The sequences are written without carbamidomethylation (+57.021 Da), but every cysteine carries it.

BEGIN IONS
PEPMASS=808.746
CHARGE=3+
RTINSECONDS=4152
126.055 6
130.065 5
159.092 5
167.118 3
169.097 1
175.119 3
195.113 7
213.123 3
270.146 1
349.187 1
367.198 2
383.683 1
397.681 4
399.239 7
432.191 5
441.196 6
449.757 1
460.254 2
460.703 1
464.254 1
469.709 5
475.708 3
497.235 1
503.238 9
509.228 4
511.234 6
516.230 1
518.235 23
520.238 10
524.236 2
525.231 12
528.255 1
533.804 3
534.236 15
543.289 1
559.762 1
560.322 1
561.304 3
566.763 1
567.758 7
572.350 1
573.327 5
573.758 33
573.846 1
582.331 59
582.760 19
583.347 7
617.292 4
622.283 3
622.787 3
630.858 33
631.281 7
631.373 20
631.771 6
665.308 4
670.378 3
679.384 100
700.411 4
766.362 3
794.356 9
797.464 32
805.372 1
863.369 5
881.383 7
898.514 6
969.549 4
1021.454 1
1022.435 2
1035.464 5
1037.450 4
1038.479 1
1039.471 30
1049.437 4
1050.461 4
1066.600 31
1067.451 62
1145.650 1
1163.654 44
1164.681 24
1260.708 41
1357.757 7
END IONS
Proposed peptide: AGNREHESWPPPPATPGAGGLAVR (0.99)
PTMs: none
Elemental formula: C106H162N34O32
Monoisotopic mass: 2423.2094 Da
From protein: N-acetylglucosamine-1-phosphodiester alpha-N-acetylglucosaminidase (NAGPA, Q9UK23)
Protein positions: 56-79
Organism: Homo sapiens
Peak identities: 175.119 (y1); 572.350 (y6); 700.411 (y8); 797.464 (y9); 399.239 (y9++); 898.514 (y10); 449.757 (y10++); 969.549 (y11); 1066.600 (y12); 533.804 (y12++); 1163.654 (y13); 582.331 (y13++); 1260.708 (y14); 630.858 (y14++); 1357.757 (y15); 679.384 (y15++); 528.255 (b5); 665.308 (b6); 794.356 (b7); 397.681 (b7++); 881.383 (b8); 441.196 (b8++); 534.236 (b9++); 582.760 (b10++); 1145.650 (y13-H2O); 573.327 (y13-H2O++); 670.378 (y15-H2O++); 863.369 (b8-H2O); 432.191 (b8-H2O++); 525.231 (b9-H2O++); 573.758 (b10-H2O++); 622.283 (b11-H2O++); 805.372 (b15-H2O++); 766.362 (a7); 167.118 (internal-PP-CO); 169.097 (internal-PA); 195.113 (internal-PP); 270.146 (internal-PAT); 367.198 (internal-PPAT); 460.254 (internal-PPPPA); 464.254 (internal-PPPAT); 561.304 (internal-PPPPAT); 159.092 (imm. W); 622.787 (b11-H2O++ isotope)

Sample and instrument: Source organism: Homo sapiens. The protease here was trypsin. Fragmentation = HCD.